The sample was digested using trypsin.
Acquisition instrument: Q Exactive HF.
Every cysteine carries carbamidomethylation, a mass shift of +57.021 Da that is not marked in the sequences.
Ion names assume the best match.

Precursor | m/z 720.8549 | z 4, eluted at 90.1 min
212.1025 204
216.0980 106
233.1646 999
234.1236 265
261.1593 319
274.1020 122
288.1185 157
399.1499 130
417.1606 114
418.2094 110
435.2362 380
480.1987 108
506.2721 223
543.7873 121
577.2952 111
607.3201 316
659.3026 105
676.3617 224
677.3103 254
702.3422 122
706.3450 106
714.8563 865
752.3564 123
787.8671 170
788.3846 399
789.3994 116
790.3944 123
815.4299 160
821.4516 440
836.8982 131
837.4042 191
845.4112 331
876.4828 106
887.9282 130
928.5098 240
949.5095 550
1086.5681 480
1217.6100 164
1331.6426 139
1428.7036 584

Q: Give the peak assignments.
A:
- 435.24: y(3) +PYR
- 506.27: y(4) +A
- 607.32: y(5) +T
- 821.45: y(7) +TL
- 949.51: y(8) +Q
- 1086.57: y(9) +H
- 543.79: y(9)^2
- 1217.61: y(10) +M
- 1331.64: y(11) +N
- 1428.70: y(12) +P
- 714.86: y(12)^2
- 788.38: y(13)^2 +F
- 845.41: y(14)^2 +N
- 261.16: b(2) +FI
- 677.31: b(6)
- 790.39: b(7) +I
- 418.21: y(3)-NH3
- 706.35: y(12)-NH3^2
- 836.90: y(14)-NH3^2
- 659.30: b(6)-H2O
- 233.16: a(2)
- 212.10: internal PN
- 216.10: internal TN
- 288.12: internal ETG
- 417.16: internal ETGE
- 480.20: internal PNMH
- 837.40: y(14)-NH3^2 13C

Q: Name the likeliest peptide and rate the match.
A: FIETGEITNSVNFPNMHQTLTAPYR
Match confidence: almost certain
Next best: -

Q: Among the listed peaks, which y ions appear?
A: y3, y4, y5, y7, y8, y9, y10, y11, y12, y13 and y14.

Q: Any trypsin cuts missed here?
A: The peptide contains none.